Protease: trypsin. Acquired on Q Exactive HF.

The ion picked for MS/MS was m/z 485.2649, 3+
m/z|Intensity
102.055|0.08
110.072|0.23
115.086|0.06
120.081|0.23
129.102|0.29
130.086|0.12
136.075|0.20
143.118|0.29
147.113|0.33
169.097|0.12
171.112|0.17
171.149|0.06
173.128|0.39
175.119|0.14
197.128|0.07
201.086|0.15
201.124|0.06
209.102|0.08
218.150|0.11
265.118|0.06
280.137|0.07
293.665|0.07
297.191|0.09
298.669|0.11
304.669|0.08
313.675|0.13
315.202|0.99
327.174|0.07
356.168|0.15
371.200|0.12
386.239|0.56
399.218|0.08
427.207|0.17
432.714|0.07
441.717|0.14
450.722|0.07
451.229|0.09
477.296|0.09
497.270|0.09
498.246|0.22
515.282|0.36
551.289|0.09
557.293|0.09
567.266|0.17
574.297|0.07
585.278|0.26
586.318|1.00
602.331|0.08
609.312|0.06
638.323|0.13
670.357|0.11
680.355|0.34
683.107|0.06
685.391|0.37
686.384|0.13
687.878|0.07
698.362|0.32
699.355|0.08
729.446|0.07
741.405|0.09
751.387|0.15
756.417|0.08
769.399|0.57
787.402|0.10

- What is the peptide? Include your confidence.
  FAHAASLAVAEAPAK
Est. probability: 99%

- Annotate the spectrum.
  102.055  imm E
110.072  imm H
120.081  imm F
129.102  y1-H2O
130.086  y1-NH3
143.118  int(AV-CO)
147.113  y1
169.097  int(AP)
171.112  int(AV)
201.086  int(AE)
201.124  y2-NH3
209.102  int(AH)
218.150  y2
293.665  y6++
297.191  y3-H2O
315.202  y3
356.168  b3
386.239  y4
427.207  b4
497.270  y5-H2O
498.246  b5
515.282  y5
567.266  b6-H2O
585.278  b6
586.318  y6
680.355  b7-H2O
685.391  y7
698.362  b7
741.405  a8
751.387  b8-H2O
756.417  y8
769.399  b8